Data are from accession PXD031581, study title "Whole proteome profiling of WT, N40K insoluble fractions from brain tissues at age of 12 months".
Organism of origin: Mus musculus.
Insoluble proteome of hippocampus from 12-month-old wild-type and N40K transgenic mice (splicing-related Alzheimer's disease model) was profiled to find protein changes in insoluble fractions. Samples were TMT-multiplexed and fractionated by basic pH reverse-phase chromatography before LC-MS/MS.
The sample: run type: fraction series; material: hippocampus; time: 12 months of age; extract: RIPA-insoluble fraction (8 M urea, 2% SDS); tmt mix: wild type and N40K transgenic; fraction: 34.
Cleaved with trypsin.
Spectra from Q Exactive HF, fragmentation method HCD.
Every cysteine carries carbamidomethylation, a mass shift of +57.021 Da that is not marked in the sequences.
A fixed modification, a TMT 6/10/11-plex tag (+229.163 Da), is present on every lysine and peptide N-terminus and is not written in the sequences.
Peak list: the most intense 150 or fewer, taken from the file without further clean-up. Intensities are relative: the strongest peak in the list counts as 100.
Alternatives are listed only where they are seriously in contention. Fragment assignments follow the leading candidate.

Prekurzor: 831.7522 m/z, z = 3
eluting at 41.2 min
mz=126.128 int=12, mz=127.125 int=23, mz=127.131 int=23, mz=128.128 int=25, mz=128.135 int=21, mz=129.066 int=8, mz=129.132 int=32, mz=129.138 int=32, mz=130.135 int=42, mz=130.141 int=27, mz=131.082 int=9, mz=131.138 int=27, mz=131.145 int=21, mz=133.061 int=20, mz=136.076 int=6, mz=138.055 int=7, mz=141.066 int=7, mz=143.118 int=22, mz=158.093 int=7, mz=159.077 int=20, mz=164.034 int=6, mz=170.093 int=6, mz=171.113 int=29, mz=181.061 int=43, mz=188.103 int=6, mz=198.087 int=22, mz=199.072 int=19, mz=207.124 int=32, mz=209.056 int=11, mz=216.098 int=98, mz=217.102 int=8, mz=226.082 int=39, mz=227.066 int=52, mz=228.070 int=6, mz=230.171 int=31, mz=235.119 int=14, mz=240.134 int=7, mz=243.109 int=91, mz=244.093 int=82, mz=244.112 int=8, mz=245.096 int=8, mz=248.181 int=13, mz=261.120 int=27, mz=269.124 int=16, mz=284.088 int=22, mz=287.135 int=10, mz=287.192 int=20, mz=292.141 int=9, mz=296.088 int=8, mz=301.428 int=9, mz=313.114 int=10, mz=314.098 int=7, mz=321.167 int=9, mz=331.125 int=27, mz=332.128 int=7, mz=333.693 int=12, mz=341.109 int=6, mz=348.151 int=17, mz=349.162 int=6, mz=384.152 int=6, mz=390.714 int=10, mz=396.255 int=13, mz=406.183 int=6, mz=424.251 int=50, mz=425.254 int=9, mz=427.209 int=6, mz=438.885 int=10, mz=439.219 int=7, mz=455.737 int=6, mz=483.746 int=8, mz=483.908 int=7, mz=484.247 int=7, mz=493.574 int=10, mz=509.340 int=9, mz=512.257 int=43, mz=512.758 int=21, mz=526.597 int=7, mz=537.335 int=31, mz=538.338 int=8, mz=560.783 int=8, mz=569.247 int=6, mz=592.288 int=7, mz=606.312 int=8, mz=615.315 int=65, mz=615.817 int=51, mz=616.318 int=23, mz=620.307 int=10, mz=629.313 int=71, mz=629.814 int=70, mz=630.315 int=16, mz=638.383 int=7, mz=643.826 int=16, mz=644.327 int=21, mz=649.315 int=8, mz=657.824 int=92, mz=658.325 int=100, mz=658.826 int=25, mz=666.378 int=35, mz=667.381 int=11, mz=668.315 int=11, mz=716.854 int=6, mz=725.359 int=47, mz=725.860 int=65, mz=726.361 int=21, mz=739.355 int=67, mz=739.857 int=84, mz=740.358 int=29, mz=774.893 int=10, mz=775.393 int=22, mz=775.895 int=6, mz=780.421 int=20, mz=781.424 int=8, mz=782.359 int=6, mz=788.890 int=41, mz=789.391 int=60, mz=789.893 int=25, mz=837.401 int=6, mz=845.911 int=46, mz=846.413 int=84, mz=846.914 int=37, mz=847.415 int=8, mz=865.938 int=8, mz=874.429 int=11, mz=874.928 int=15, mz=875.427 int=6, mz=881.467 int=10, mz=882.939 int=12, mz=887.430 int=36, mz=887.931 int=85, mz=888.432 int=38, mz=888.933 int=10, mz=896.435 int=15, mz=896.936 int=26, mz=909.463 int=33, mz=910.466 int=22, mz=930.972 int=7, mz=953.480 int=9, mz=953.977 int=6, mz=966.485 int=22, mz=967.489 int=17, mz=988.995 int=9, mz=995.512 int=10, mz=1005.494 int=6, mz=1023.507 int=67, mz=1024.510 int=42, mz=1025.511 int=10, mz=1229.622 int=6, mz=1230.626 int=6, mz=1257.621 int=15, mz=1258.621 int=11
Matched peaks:
658.33: b11 2+ M+1
216.10: int NT
657.82: b11 2+
243.11: y2-H2O
846.41: b14 2+ M+1
739.86: b12 2+ M+1
244.09: y2-NH3
629.31: b10 2+
629.81: b10 2+ M+1
739.36: b12 2+
1023.51: b8
789.39: b13 2+ M+1
424.25: b2
845.91: b14 2+
512.26: b8 2+
130.14: reporter ion
1024.51: b8 M+1
788.89: b13 2+
846.91: b14 2+ M+2
887.43: b15-H2O 2+
666.38: b4
909.46: b6
129.13: reporter ion
207.12: int PH-CO
129.14: reporter ion
230.17: whole tag
537.34: b3
171.11: int AV
740.36: b12 2+ M+2
261.12: y2
131.14: reporter ion
331.13: y3-NH3
130.14: reporter ion
896.94: b15 2+ M+1
128.13: reporter ion
789.89: b13 2+ M+2
658.83: b11 2+ M+2
127.13: reporter ion
127.13: reporter ion
910.47: b6 M+1
198.09: int NT-H2O
966.49: b7
143.12: int AV-CO
131.15: reporter ion
512.76: b8 2+ M+1
128.14: reporter ion
780.42: b5
287.19: b1
133.06: y1
159.08: int AS
967.49: b7 M+1
348.15: y3
630.32: b10 2+ M+2
269.12: int ASQ-H2O
1257.62: b10
896.44: b15 2+
235.12: int PH
396.26: a2
333.69: b4 2+
126.13: reporter ion
668.32: int PHGYVN
667.38: b4 M+1
1258.62: b10 M+1
390.71: b5 2+
287.14: int ASQ
1025.51: b8 M+2
620.31: b10-H2O 2+
881.47: a6
995.51: a8
425.25: b2 M+1
131.08: int AS-CO
509.34: a3
292.14: int GPH
245.10: y2-NH3 M+1
244.11: y2-H2O M+1
217.10: int NT M+1
560.78: b9 2+
781.42: b5 M+1
483.75: b7 2+
847.42: b14 2+ M+3
649.32: b11-NH3 2+
538.34: b3 M+1
141.07: int AS-H2O
484.25: b7 2+ M+1
638.38: a4
332.13: y3-NH3 M+1
136.08: imm. Y
837.40: b14-NH3 2+
1230.63: a10 M+1
188.10: int NT-CO
1229.62: a10
1005.49: b8-H2O
349.16: int GGPH
First choice: GHLENEGGPHGYVNTLAVASQN (99%)
Modified residues: only the fixed ones | Calculated monoisotopic mass: 2492.2247 Da | Precursor mass error: +4.0 ppm | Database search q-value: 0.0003 | Observed mass: 2492.235 Da | Residues the ladder does not order: L16-A19